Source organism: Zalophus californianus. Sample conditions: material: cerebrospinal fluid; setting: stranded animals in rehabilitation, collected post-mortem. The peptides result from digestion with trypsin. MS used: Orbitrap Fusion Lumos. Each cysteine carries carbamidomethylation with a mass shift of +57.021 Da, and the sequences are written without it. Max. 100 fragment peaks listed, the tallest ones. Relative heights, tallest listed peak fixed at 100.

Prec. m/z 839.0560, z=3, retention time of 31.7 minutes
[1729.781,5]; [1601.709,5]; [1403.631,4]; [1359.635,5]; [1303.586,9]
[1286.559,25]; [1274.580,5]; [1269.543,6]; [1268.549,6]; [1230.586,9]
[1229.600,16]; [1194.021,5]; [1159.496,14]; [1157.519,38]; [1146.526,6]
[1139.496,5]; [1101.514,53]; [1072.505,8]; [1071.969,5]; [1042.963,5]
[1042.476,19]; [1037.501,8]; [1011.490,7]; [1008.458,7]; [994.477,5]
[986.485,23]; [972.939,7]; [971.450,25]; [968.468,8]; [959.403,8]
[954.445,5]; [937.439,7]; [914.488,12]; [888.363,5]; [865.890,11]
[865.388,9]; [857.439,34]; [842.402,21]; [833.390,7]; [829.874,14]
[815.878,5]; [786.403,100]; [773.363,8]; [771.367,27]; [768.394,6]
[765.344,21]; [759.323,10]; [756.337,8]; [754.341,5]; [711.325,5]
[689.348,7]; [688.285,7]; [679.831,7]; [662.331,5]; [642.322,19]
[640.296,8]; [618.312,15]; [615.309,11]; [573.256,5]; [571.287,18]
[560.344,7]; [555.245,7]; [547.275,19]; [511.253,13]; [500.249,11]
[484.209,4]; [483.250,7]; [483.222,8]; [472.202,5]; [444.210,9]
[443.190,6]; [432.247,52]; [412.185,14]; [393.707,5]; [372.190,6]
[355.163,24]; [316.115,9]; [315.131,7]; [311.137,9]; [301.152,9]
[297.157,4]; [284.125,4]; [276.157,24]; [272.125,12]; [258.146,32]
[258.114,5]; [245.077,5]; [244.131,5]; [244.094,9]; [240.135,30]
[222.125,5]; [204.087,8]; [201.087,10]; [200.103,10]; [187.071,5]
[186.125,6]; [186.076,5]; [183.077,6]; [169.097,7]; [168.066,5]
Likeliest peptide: KGDAQAAEAEAN[Deamidated]EKDEAPAADGVEK
P(correct): 98%
Competing matches: none close
PTMs: deamidation on N12
Chemical formula: C102H163N29O45
Calculated monoisotopic mass: 2514.1358 Da
Precursor mass error: +4.1 ppm
Matched intensity: 79%
Source protein: Neuromodulin (GAP43, A0A6J2C9D1)
Observed mass: 2514.146 Da
Annotation: 276.16 [y2] | 432.25 [y4] | 547.28 [y5] | 618.31 [y6] | 689.35 [y7] | 786.40 [y8] | 393.71 [y8^2+] | 857.44 [y9] | 986.49 [y10] | 1101.51 [y11] | 1229.60 [y12] | 615.31 [y12^2+] | 679.83 [y13^2+] | 972.94 [y19^2+] | 1008.46 [y20^2+] | 1072.51 [y21^2+] | 1194.02 [y24^2+] | 186.13 [b2] | 301.15 [b3] | 372.19 [b4] | 500.25 [b5] | 571.29 [b6] | 642.32 [b7] | 771.37 [b8] | 842.40 [b9] | 971.45 [b10] | 1042.48 [b11] | 1157.52 [b12] | 1286.56 [b13] | 765.34 [b15^2+] | 829.87 [b16^2+] | 1729.78 [b17] | 865.39 [b17^2+] | 258.15 [y2-18] | 768.39 [y8-18] | 968.47 [y10-18] | 169.10 [b2-17] | 284.13 [b3-17] | 355.16 [b4-17] | 483.22 [b5-17] | 754.34 [b8-17] | 1139.50 [b12-18] | 1268.55 [b13-18] | 1269.54 [b13-17] | 756.34 [b15-18^2+] | 833.39 [prec-17^3+] | 183.08 [int. AE-18] | 187.07 [int. DA] | 200.10 [int. AQ] | 201.09 [int. AE] | 240.14 [int. APA] | 244.09 [int. GDA] | 244.13 [int. KD] | 245.08 [int. N[Deamidated]E] | 272.13 [int. AAE] | 315.13 [int. DAQ] | 316.12 [int. EAN[Deamidated]] | 412.19 [int. PAADG] | 444.21 [int. AN[Deamidated]EK] | 511.25 [int. PAADGV] | 865.89 [b17^2+ isotope]